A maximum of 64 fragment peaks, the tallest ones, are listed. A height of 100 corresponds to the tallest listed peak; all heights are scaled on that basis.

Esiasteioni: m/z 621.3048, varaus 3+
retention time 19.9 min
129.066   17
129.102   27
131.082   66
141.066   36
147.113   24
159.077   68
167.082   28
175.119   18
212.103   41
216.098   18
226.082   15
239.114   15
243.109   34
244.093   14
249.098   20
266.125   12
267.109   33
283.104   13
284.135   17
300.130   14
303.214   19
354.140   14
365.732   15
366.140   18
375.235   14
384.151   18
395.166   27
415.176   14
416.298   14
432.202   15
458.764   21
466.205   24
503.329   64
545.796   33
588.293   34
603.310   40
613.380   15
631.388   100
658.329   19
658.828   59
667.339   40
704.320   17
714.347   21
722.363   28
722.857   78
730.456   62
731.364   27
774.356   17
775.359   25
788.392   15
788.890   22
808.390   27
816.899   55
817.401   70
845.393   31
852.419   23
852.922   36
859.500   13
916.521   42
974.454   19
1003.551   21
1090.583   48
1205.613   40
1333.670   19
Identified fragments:
m/z 147.113: y1 +K
m/z 303.214: y2 +R
m/z 416.298: y3 +L
m/z 503.329: y4 +S
m/z 631.388: y5 +Q
m/z 730.456: y6 +V
m/z 365.732: y6++
m/z 859.500: y7 +E
m/z 916.521: y8 +G
m/z 458.764: y8++
m/z 1003.551: y9 +S
m/z 1090.583: y10 +S
m/z 545.796: y10++
m/z 1205.613: y11 +D
m/z 603.310: y11++
m/z 1333.670: y12 +Q
m/z 667.339: y12++
m/z 731.364: y13++ +Q
m/z 788.392: y14++ +N
m/z 816.899: y15++ +G
m/z 852.419: y16++ +A
m/z 159.077: b2 +AS
m/z 129.102: y1-H2O
m/z 613.380: y5-H2O
m/z 658.329: y12-H2O++
m/z 658.828: y12-NH3++
m/z 722.363: y13-H2O++
m/z 722.857: y13-NH3++
m/z 808.390: y15-NH3++
m/z 141.066: b2-H2O
m/z 212.103: b3-H2O
m/z 384.151: b5-NH3
m/z 131.082: a2
m/z 129.066: internal AG
m/z 216.098: internal QS
m/z 243.109: internal NQ
m/z 244.093: internal QD
m/z 300.130: internal GNQ
m/z 788.890: y14++ isotope
m/z 817.401: y15++ isotope
m/z 852.922: y16++ isotope
Interpretation: ASAGNQQDSSGEVQSLRK
Assignment confidence: high, 99%
Molecular formula: C73H124N26O31 | Calculated mass: 1860.8926 Da | Bond coverage: 16 of 17 | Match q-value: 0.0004 | Protein's organism: Sparus aurata | Termini: one end was not made by the enzyme | Residues whose order the peaks leave open: A1-S2

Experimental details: Sampled organism(s): Sparus aurata. Sample details: material: skin mucus; treatment: hypoxia. Enzymatic digestion was performed using trypsin. The instrument was Q Exactive.